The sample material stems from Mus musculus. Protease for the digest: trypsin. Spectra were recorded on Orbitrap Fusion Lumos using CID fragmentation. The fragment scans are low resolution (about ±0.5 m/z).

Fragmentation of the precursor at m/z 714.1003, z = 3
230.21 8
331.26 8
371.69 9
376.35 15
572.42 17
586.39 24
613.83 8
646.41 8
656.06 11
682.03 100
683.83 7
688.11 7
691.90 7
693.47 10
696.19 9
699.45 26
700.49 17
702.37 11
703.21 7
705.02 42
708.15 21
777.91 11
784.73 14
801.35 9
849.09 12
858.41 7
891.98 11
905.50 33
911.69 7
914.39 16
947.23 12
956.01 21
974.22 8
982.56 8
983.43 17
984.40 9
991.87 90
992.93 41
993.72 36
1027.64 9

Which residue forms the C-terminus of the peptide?
It is lysine (K).

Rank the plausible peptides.
[TMT6plex]-TLQQTLLNQERPIK[TMT6plex]
Probability correct: 0.99

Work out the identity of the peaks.
331.26 b1+
376.35 y1+
572.42 b3+
586.39 y3+
613.83 y8++
708.15 p-H2O+++
777.91 b11++
849.09 y12++
905.50 y13++
982.56 y6-NH3+
1027.64 b7+

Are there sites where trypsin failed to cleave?
There are none.

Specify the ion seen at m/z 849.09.
mz=849.09; ion=y12++; description=the last 12 residues (QQTLLNQERPIK), charge 2+

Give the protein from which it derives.
Fibrinogen beta chain (Fgb, Q8K0E8), residues 101 to 114.

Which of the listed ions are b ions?
b1, b3, b7 and b11.